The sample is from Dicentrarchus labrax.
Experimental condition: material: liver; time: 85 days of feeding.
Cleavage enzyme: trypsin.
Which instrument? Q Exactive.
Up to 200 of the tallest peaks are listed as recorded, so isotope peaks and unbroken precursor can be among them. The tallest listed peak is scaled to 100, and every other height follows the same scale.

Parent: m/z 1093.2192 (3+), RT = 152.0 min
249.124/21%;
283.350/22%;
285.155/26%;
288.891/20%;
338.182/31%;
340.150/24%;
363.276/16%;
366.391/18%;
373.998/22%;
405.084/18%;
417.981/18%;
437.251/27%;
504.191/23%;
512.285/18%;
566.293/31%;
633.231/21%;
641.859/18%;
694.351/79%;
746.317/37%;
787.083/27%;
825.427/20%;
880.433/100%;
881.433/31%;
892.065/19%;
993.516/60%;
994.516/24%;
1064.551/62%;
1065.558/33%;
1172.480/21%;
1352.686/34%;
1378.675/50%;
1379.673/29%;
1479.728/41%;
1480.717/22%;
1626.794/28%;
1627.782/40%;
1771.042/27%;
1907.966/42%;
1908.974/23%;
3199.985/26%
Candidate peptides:
1. EIDWMALNGINLPLAFTGQEALWQEVYR (prob. 90%)
Formula: C151H225N37O43S
Calculated mass: 3276.6278 Da
Precursor mass error: +2.4 ppm
Intensity explained: 66%
Species: Dicentrarchus labrax
Residues the ladder does not order: E1-A6, L7-L12, P13-A15, G18-E20, Y27-R28
Matched peaks:
- 249.124: int(FT)
- 285.155: int(LNG)
- 338.182: y2
- 340.150: b3-H2O
- 437.251: y3
- 504.191: int(DWMA)
- 566.293: y4
- 694.351: y5
- 746.317: b6
- 880.433: y6
- 881.433: y6 M+1
- 993.516: y7
- 994.516: y7 M+1
- 1064.551: y8
- 1065.558: y8 M+1
- 1378.675: y11
- 1379.673: y11 M+1
- 1479.728: y12
- 1626.794: y13
- 1907.966: y16
- 1908.974: y16 M+1